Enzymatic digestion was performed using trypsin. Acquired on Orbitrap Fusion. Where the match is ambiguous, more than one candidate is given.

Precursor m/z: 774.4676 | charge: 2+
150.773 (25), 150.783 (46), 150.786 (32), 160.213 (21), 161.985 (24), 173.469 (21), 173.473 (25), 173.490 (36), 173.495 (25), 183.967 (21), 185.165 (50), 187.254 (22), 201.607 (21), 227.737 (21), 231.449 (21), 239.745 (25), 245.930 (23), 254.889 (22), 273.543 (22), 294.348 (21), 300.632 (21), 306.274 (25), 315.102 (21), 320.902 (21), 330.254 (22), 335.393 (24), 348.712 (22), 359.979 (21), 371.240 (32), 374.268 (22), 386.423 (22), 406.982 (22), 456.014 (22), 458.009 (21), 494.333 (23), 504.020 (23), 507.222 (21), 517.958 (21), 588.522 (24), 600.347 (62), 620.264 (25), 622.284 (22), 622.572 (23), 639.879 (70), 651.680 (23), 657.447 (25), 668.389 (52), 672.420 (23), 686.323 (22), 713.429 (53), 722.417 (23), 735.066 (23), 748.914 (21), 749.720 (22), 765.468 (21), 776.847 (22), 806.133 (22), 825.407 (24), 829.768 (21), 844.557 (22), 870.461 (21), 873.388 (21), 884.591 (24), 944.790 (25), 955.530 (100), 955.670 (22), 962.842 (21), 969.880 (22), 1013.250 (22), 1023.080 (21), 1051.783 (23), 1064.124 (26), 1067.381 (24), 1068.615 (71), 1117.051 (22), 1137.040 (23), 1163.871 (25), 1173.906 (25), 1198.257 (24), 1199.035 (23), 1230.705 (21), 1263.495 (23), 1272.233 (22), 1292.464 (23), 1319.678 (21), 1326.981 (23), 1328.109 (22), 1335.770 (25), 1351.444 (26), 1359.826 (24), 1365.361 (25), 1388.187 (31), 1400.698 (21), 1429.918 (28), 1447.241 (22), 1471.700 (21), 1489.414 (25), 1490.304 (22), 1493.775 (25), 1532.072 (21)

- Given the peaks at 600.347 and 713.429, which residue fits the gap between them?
  The difference is 113.082, which corresponds to leucine or isoleucine (L/I), residue mass 113.084.

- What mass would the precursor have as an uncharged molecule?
  1546.921 Da = 2 × (m/z − 1.00728).

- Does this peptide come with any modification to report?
  No.

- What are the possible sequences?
  VLGPIINQIAASPVR (confidence 0.99)

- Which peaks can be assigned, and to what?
  - 955.530: y9
- 1068.615: y10
- 639.879: y12++
- 600.347: y6
- 713.429: y7
- 668.389: y13++
- 185.165: a2
- 371.240: y3
- 1335.770: y13
- 765.468: prec-H2O++

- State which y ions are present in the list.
  y3, y6, y7, y9, y10, y12 and y13.

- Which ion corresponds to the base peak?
  For m/z 955.530, the assignment is y9: the last 9 residues (NQIAASPVR), charge 1+.

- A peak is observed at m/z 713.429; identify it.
  The ion y7 accounts for m/z 713.429: the last 7 residues (IAASPVR), charge 1+.